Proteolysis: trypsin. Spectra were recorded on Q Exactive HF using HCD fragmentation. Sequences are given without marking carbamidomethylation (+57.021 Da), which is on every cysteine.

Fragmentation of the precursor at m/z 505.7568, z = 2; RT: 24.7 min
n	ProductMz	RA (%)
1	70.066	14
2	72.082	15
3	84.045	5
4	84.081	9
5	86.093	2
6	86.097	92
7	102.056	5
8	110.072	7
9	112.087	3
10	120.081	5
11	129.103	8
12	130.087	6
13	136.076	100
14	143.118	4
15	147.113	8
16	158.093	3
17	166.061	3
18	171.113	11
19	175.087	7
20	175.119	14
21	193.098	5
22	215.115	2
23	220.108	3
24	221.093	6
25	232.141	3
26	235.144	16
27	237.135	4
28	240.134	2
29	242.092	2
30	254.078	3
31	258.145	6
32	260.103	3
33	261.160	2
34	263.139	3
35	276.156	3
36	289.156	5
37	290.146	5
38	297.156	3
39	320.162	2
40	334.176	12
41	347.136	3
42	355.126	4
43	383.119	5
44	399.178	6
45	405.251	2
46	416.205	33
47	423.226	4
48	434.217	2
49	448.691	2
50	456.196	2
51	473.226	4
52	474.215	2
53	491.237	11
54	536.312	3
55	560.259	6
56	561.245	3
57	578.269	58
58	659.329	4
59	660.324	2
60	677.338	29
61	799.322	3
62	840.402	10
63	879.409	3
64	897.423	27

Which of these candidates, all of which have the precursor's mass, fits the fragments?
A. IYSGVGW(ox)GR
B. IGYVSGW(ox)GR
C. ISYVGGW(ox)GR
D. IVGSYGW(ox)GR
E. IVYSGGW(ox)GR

The answer is B. Matches (b and y ions) = 5 for A, 10 for B, 5 for C, 5 for D and 5 for E.

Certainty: probable
Assigned peaks: 136.076 imm Y | 86.097 imm L/I | 578.269 y_5+ | 416.205 y_3-H2O+ | 677.338 y_6+ | 897.423 y_8+ | 235.144 YV-CO internal | 72.082 imm V | 175.119 y_1+ | 334.176 b_3+ | 491.237 y_4+ | 171.113 b_2+ | 840.402 y_7+ | 560.259 y_5-H2O+ | 221.093 GY internal | 193.098 GY-CO internal | 473.226 y_4-H2O+ | 143.118 a_2+ | 659.329 y_6-H2O+ | 561.245 y_5-NH3+ | 158.093 y_1-NH3+ | 232.141 y_2+ | 263.139 YV internal | 347.136 SGW(ox) internal | 879.409 y_8-H2O+ | 112.087 imm R-NH3 | 260.103 GW(ox) internal | 474.215 y_4-NH3+ | 434.217 y_3+ | 215.115 y_2-NH3+ | 320.162 GYV internal